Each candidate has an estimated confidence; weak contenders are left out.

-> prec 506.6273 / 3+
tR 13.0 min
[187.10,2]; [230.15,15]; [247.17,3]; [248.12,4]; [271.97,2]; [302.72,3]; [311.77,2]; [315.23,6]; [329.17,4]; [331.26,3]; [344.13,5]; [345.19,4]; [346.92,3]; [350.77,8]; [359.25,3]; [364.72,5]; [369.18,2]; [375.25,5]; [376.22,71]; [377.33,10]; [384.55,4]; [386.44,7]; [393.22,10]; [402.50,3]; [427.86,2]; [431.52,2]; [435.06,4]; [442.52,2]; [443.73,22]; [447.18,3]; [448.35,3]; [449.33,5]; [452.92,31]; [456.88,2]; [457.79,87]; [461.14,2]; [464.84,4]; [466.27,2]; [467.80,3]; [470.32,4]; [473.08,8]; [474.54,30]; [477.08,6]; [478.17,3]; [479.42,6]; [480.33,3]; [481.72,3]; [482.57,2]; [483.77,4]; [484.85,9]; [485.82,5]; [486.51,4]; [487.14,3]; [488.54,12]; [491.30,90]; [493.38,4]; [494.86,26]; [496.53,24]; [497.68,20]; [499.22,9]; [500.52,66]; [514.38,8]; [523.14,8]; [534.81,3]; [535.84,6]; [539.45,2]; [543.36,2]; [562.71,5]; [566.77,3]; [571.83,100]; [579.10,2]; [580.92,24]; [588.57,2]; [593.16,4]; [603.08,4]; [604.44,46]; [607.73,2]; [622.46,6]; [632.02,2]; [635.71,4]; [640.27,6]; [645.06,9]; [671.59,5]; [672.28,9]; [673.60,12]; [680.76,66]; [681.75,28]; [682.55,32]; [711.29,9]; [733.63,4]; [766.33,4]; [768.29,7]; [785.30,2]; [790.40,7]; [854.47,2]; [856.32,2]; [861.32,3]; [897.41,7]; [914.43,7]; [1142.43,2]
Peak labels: y1 376.22, y2 491.30, y3 604.44, y5 790.40, y7(2+) 474.54, b6 785.30, b6(2+) 393.22, b7 914.43, b7(2+) 457.79, b9(2+) 571.83, p-18(3+) 500.52, y1+i 377.33
Assignment: (tmt)-RPSSAGELDK(tmt)
How sure: very high, 99%
Other contenders: none in contention
Modifications: a TMT 6/10/11-plex tag on the N-terminus and a TMT 6/10/11-plex tag on K10; Formula: C59[13C]8H114N16[15N]2O21; Explained intensity: 45%; Cleavages seen: 6 of 9; Protein: Death-inducer obliterator 1 (Dido1, Q8C9B9); Order taken from the database: R1-S3, S4-A5

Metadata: Organisms in this study: Homo sapiens and Mus musculus. Conditions of this sample: material: hippocampus; tmt channels: Ubqln2 knockout and wild type littermates mixed; method: TMT10-plex SPS-MS3, Orbitrap Fusion; fraction: 1. Digest: trypsin. Tandem mass spectra were obtained by CID. Expect fragment mass errors of up to 0.5 m/z.